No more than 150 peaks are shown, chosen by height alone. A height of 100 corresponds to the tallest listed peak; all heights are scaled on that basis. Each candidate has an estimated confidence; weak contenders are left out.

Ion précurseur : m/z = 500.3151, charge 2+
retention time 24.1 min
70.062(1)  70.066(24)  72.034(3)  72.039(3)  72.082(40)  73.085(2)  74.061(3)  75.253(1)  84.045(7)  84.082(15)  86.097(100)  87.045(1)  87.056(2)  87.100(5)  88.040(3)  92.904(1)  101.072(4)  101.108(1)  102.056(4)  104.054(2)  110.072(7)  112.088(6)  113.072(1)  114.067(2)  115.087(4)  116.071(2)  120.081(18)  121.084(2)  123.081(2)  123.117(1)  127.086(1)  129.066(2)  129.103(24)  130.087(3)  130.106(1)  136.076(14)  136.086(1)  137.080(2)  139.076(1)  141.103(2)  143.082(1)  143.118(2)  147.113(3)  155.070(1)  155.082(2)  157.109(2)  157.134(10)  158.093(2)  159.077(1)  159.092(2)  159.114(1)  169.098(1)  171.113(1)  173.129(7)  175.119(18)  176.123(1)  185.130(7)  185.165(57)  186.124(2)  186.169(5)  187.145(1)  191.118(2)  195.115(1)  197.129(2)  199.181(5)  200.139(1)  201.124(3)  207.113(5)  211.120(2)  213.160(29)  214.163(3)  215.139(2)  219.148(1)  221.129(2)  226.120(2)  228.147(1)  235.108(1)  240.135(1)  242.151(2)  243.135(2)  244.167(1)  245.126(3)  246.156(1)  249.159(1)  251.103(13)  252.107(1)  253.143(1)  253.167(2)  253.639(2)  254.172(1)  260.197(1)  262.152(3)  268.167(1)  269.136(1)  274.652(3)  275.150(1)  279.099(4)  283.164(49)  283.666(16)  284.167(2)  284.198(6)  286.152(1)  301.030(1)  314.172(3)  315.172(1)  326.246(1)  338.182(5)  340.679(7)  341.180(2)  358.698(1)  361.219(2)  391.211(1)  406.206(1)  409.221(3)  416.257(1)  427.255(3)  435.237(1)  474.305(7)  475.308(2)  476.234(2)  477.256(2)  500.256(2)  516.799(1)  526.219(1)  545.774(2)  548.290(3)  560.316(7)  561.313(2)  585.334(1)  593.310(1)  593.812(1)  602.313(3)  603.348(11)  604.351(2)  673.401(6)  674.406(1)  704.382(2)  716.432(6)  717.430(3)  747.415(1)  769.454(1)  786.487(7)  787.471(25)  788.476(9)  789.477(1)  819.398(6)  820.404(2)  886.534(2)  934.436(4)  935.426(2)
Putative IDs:
1. LVAIELVSR, firm, 99%
Modifications: none
Molecular formula: C45H82N12O13
Calculated monoisotopic mass: 998.6124 Da
Error: +3.2 ppm
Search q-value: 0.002
From protein: Large ribosomal subunit protein bL17 (rplQ, A0A0K2GAN0)
Residues: 110-118
Measured neutral mass: 998.616 Da
Order not shown by the fragments: none
Annotation:
- 72.08: Imm-V
- 73.09: Imm-V M+1
- 84.05: Imm-E-H2O
- 86.10: Imm-L/I
- 87.10: Imm-L/I M+1
- 102.06: Imm-E
- 112.09: Imm-R-NH3
- 143.12: int. VA-CO
- 157.11: y1-H2O
- 157.13: int. AI-CO
- 158.09: y1-NH3
- 171.11: int. VA
- 175.12: y1
- 176.12: y1 M+1
- 185.13: int. AI
- 185.17: a2
- 186.17: a2 M+1
- 213.16: b2
- 214.16: b2 M+1
- 215.14: int. IE-CO
- 243.14: int. IE
- 245.13: y2-NH3
- 262.15: y2
- 284.20: b3
- 314.17: int. AIE
- 315.17: int. AIE M+1
- 361.22: y3
- 427.26: int. AIEL
- 474.31: y4
- 475.31: y4 M+1
- 585.33: y5-H2O
- 603.35: y5
- 604.35: y5 M+1
- 716.43: y6
- 717.43: y6 M+1
- 769.45: y7-H2O
- 787.47: y7
- 788.48: y7 M+1
- 789.48: y7 M+2
- 886.53: y8

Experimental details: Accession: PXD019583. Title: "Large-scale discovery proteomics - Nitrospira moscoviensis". Taxonomy: Nitrospira moscoviensis. Soluble proteins: bead/sonication lysis, TCA precipitation, urea, DTT/IAM, trypsin, high pH RP fractionation (8 fractions). Membranes: French press, ultracentrifugation, DDM solubilisation, LysC/trypsin/chymotrypsin digests, Oasis HLB. Nano-LC DDA on Q Exactive Plus, duplicate injections. Sample details: strain: M-1; genome: NZ_CP011801.1; material: cells; medium: NOB mineral salts medium with nitrite; setting: membrane bioreactor, steady state; extract: membrane protein fraction (DDM solubilised). Protein digestion was performed with trypsin.